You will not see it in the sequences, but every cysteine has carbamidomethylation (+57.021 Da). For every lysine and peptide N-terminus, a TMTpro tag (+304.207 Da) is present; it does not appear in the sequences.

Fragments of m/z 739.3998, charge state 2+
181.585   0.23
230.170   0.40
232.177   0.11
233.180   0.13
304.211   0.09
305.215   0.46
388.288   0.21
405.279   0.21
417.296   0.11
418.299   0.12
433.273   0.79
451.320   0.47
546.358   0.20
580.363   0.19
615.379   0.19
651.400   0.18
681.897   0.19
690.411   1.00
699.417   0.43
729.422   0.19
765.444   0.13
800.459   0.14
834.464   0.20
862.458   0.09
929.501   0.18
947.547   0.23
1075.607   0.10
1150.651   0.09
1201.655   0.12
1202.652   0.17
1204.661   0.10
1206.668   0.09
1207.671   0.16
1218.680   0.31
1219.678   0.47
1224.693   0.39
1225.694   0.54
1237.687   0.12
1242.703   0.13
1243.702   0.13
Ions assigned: 451.320 y1 +K | 580.363 y2 +E | 651.400 y3 +A | 765.444 y4 +N | 433.273 b1 +Q | 546.358 b2 +L | 834.464 y5-H3PO4 | 947.547 y6-H3PO4 | 615.379 b3-H3PO4 | 729.422 b4-H3PO4 | 800.459 b5-H3PO4 | 929.501 b6-H3PO4 | 405.279 a1 | 690.411 precursor-H3PO4^2 | 305.215 tag ion
Best hit: QLS(+79.97)NAEK (secure)
Modifications: phosphorylation on S3; Elemental formula: C48[13C]14H107N12[15N]4O22P; Intensity explained: 49%; From protein: Hsp70-Hsp90 organising protein (HOP, Q8ILC1); Protein's organism: Plasmodium falciparum; Stretches of unproven order: none

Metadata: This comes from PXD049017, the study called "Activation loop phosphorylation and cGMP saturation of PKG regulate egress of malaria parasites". Sample species: Plasmodium falciparum 3D7. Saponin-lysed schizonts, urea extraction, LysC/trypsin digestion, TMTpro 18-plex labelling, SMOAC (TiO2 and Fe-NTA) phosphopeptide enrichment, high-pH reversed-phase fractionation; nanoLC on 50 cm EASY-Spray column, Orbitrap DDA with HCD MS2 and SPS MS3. Conditions of this sample: strain: 3D7; material: schizonts; treatment: compound 2 for 2 h then washout for 15 min; extract: phosphopeptides (SMOAC TiO2 and Fe-NTA), high pH reversed-phase fraction; tmt mix: PKG-GFP control, pkg T695A and pkg T695E lines (rapamycin treated), 3 biological x 2 technical replicates; fraction: 4. The protease here was trypsin. Peptides were fragmented with HCD and the spectra were recorded on Orbitrap Eclipse.